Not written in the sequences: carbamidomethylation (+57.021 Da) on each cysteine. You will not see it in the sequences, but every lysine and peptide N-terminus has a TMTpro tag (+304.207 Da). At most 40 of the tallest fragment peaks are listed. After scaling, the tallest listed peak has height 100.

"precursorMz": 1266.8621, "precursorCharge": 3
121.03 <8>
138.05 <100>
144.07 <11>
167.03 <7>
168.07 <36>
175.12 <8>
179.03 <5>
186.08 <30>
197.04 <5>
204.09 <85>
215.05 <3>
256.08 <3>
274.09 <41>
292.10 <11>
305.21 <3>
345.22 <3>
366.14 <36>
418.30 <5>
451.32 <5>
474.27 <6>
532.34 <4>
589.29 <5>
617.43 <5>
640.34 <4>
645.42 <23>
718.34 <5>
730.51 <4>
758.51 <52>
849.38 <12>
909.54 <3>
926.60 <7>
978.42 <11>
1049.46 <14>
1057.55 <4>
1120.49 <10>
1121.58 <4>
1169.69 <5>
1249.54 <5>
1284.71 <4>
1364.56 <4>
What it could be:
1. LGGLLPAGGEN(deam)GS(ph)EAT(ph)DVSDEDEAAEMEDEAVR | high
Formula: C142[13C]7H239N37[15N]2O70P2S | Error: -1.8 ppm | Matched intensity: 33% | Bonds covered: 18 of 32 | From protein: Phosphoinositide phospholipase C (Plcd1, A0A8I5Y0I7) | Location: 442-474 | Organism: Rattus norvegicus | Residues the ladder does not order: P6-A7, G8-E10, G12-E21, A31-V32
Fragment assignments:
b5 758.51
b4 645.42
y9 1049.46
y7 849.38
y8 978.42
y10 1120.49
y1 175.12
b7 926.60
y4 474.27
b1 418.30
y6 718.34
a4 617.43
y11 1249.54
y5 589.29
b10 1169.69
b11 1284.71
y12 1364.56
b3 532.34
a5 730.51
y3 345.22
cleaved tag 305.21

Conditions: The analysed material came from Rattus norvegicus. Sample conditions: material: hippocampus; time: young adult (8 weeks old at start); extract: phosphopeptide enrichment; tmt mix: ethanol gavage and water gavage rats; fraction: 10. Digestion enzyme: trypsin. MS instrument: Q Exactive HF.